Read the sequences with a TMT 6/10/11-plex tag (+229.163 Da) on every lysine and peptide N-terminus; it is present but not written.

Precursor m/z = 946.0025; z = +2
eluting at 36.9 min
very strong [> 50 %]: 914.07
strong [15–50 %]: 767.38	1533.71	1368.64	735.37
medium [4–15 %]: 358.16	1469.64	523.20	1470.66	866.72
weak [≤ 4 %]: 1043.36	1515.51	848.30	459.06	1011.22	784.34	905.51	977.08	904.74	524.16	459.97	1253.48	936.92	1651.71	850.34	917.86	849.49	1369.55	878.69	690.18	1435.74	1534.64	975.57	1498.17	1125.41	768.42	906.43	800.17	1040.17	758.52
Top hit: QPPSQFEPLDM[Oxidation]K
Assignment confidence: 99%
Mods: oxidation on M11
Elemental formula: C79[13C]8H137N17[15N]2O25S
Precursor error: -3.1 ppm
Explained intensity: 68%
Bonds covered: 5 of 11
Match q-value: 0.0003
Protein: DNA replication licensing factor MCM7 (MCM7, P33993)
Neutral mass: 1889.990 Da
Order not shown by the fragments: P2-F6, P8-L9, M11-K12
Marked peaks: 914.07 (b6); 767.38 (b5 or y11^2+); 1533.71 (y11); 1368.64 (b10); 523.20 (y2); 1043.36 (b7); 848.30 (y5); 1253.48 (b9); 849.49 (y5 M+1); 1369.55 (b10 M+1); 1534.64 (y11 M+1)

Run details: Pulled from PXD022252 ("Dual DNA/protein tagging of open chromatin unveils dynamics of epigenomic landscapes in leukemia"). The sample is from Homo sapiens. The sample: material: nuclear lysate; extract: streptavidin enrichment of biotin-tagged chromatin proteins. The peptides come from proteins digested with trypsin. Fragmentation was carried out by CID, with LTQ Orbitrap as the instrument. The fragment scans are low resolution (about ±0.5 m/z).